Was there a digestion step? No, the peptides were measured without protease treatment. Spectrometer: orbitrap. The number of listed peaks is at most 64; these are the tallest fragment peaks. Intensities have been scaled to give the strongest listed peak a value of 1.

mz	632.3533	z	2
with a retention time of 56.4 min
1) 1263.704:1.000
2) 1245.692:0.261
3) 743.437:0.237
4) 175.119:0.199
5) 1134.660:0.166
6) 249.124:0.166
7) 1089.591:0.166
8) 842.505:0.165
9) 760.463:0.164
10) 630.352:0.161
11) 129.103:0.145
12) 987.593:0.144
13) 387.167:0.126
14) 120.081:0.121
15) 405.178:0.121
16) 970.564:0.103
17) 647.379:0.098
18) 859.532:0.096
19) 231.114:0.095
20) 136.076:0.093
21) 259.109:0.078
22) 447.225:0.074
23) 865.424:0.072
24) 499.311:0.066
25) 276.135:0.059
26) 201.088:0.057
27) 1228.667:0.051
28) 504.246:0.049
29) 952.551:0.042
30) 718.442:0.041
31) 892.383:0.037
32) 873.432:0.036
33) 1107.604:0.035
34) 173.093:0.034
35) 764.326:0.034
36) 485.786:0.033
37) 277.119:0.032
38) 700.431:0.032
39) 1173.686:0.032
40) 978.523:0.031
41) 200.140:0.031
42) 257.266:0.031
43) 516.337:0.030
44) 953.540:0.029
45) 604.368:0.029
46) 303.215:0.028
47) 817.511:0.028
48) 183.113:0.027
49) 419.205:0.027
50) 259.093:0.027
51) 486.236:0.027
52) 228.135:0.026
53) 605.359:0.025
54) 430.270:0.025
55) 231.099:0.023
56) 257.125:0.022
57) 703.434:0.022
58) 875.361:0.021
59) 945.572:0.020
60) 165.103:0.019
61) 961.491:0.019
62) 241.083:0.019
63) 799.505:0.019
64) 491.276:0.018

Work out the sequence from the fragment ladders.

The precursor sits at m/z 632.3533 with charge 2+, so the neutral mass is 1262.692 Da.

Reading from the C-terminal end, the y series starts at water plus a proton (19.018):
y1 175.119: +156.101 = R
y2 303.215: +128.096 = K
y4 516.337: +213.122 = a gap, perhaps G + R, or N + V
y5 647.379: +131.042 = M
y6 760.463: +113.084 = L/I
y7 859.532: +99.069 = V
y8 987.593: +128.061 = Q
y9 1134.660: +147.067 = F
From the final y ion to the whole peptide (MH+): 129.04 = E

b ladder, read from the N-terminal end, beginning with a proton (1.007):
b2 277.119: +276.112 = a gap, perhaps E + F
b3 405.178: +128.059 = Q
b4 504.246: +99.068 = V
b? 961.491: +457.245 = a stretch that the mass alone does not identify
b? 1089.591: +128.100 = K
How far from the last b ion to MH+ minus water? 156.10 = R

These singly charged ions give only part of the sequence: EFQVLM<gap 213.122>KR. Leu and Ile weigh the same, so both are written L.

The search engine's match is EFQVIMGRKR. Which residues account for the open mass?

GR accounts for the 213.122 gap (calc. 213.123).
Its calculated mass is 1262.692 Da, and the precursor gives 1262.692.

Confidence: secure
Marked peaks: 120.08: imm. F | 175.12: y1 | 200.14: internal QV-CO | 228.14: internal QV | 249.12: a2 | 259.11: b2-H2O | 276.14: internal FQ | 277.12: b2 | 303.22: y2 | 387.17: b3-H2O | 405.18: b3 | 430.27: y7++ | 485.79: y8-NH3++ | 486.24: b4-H2O | 499.31: y4-NH3 | 504.25: b4 | 516.34: y4 | 630.35: y5-NH3 | 647.38: y5 | 743.44: y6-NH3 | 760.46: y6 | 842.51: y7-NH3 | 859.53: y7 | 961.49: b8 | 970.56: y8-NH3 | 987.59: y8 | 1089.59: b9 | 1134.66: y9 | 1263.70: prec